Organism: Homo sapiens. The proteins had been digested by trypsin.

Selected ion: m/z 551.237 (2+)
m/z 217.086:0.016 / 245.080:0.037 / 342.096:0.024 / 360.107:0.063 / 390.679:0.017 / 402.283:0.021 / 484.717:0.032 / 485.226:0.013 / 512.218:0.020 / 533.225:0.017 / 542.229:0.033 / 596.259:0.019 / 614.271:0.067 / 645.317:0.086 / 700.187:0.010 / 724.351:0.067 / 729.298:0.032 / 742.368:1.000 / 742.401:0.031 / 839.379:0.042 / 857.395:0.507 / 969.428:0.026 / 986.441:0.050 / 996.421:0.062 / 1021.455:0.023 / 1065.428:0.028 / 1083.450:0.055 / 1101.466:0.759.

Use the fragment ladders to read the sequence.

The precursor ion at m/z 551.237 carries charge 2+, so its neutral mass is 1100.459 Da.

y series, read from the C-terminus, starting from water plus a proton (19.018):
y? 402.283: +383.265 = a gap that this step does not resolve
y? 645.317: +243.034 = Y(+79.97)
y? 742.368: +97.051 = P
y? 857.395: +115.027 = D
y? 986.441: +129.046 = E
Step from the last y ion to MH+: 115.03 = D

b series, N-terminal residue first, counted from a proton (1.007):
b2 245.080: +244.073 = possibly D + E, or M(+15.99) + P (order not shown)
b3 360.107: +115.027 = D
b? 700.187: +340.080 = a gap that this step does not resolve
Step from the final b ion to the whole peptide (MH+ - H2O): 383.27 = a gap that this step does not resolve

From these steps alone: DEDPY(ph)[gap 383.265].

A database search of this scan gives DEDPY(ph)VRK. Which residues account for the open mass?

- VRK: calculated 383.264, observed 383.265
The peptide's calculated mass is 1100.454 Da.

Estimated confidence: confident
Marked peaks: {"a2": 217.086, "b2": 245.080, "b3-H2O": 342.096, "b3": 360.107, "y3": 402.283, "y7-H2O++": 484.717, "precursor-H2O++": 542.229, "internal PY(ph)VR": 596.259, "y4": 645.317, "b5": 700.187, "y5": 742.368, "y6-H2O": 839.379, "y6": 857.395, "y7-NH3": 969.428, "y7": 986.441, "precursor": 1101.466}